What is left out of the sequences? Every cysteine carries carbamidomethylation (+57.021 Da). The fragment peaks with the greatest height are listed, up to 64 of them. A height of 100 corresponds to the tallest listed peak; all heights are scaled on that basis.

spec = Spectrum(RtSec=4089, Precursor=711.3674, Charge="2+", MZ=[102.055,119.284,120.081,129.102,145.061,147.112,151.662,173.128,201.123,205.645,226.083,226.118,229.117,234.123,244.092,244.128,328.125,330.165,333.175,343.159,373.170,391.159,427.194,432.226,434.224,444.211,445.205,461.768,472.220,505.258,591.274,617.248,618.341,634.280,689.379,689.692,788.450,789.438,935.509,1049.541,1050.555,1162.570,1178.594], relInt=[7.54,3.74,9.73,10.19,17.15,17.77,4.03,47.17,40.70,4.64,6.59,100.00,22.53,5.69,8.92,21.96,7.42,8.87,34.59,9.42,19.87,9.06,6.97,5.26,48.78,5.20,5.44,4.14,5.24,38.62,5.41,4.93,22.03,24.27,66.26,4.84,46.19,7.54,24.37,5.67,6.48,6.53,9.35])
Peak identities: y1 147.112 | y3 333.175 | y4 434.224 | y5 505.258 | y6 618.341 | y7 689.379 | y8 788.450 | y9 935.509 | y11 1178.594 | b1 145.061 | b2 244.128 | b3 373.170 | b5 634.280 | y1-H2O 129.102 | b2-H2O 226.118 | b5-NH3 617.248 | internal VE-CO 201.123 | internal EN-H2O 226.083 | internal VE 229.117 | internal EN 244.092 | internal VEN 343.159 | internal ENF 391.159 | Imm-E 102.055 | Imm-F 120.081
Rank 1: [Carbamyl]-TVENFVALATGEK
Match confidence: firm, 99%
Modifications: carbamylation on the N-terminus | Theoretical neutral mass: 1420.7198 Da | Mass error: +0.3 ppm | Intensity explained: 81% | Protein's organism: Homo sapiens | Stretches of unproven order: G11-E12

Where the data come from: Sample from Homo sapiens. Sample conditions: material: lung tissue; clinical group: lung squamous cell carcinoma tumor; method: label-free LC-MS/MS, Q Exactive, basic reversed-phase fractionation; fraction: bRPLC fraction 12. The enzyme used for digestion was trypsin. The peptide ions were fragmented by HCD.